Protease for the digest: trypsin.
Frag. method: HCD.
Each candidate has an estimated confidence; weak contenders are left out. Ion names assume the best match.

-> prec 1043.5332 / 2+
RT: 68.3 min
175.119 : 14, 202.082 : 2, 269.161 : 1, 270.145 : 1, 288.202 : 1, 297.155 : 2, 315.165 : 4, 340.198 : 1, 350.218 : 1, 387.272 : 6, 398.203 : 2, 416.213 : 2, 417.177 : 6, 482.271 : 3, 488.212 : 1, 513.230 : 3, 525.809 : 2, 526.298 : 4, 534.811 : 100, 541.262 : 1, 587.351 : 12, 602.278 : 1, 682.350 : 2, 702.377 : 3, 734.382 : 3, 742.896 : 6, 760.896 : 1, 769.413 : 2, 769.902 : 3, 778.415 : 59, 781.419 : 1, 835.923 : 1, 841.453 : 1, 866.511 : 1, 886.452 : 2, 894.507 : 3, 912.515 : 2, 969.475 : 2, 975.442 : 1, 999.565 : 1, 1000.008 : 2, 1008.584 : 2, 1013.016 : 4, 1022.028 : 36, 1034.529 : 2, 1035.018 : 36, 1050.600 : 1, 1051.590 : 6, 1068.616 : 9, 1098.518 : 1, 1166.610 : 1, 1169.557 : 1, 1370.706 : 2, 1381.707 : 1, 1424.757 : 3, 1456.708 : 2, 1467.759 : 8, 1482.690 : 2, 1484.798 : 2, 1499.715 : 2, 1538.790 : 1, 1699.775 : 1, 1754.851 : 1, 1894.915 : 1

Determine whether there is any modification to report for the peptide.
Yes. Modification entry: carbamylation on the N-terminus.

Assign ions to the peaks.
175.119 is y1, 202.082 is b2, 288.202 is y2, 297.155 is b3-H2O, 315.165 is b3, 387.272 is y3, 398.203 is b4-H2O, 416.213 is b4, 417.177 is internal PGFD, 482.271 is internal DPLR, 513.230 is b5-H2O, 525.809 is y9-H2O 2+, 526.298 is y9-NH3 2+, 534.811 is y9 2+, 587.351 is y5, 602.278 is b6, 682.350 is internal PLRDAE, 702.377 is y6, 734.382 is y13-NH3 2+, 742.896 is y13 2+, 769.413 is y14-H2O 2+, 769.902 is y14-NH3 2+, 778.415 is y14 2+, 835.923 is y15 2+, 841.453 is y7-NH3, 886.452 is y16 2+, 1034.529 is parent-H2O 2+, 1035.018 is parent-NH3 2+, 1050.600 is y9-H2O, 1051.590 is y9-NH3, 1068.616 is y9, 1166.610 is y10-NH3, 1370.706 is y12-NH3, 1467.759 is y13-NH3, 1482.690 is b14-NH3, 1499.715 is b14, 1538.790 is y14-NH3, 1894.915 is b18-NH3

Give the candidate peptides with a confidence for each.
(+43.01)-GTITDAPGFDPLRDAEVLR (99%)

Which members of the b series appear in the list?
b2, b3, b4, b6 and b14.

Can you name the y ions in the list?
y1, y2, y3, y5, y6, y9, y13, y14, y15 and y16.

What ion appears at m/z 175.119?
At m/z 175.119: y1, corresponding to the last residue (R), charge 1+.

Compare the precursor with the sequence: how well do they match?
That is an error of +1.3 ppm, since the calculated m/z is 1043.5318.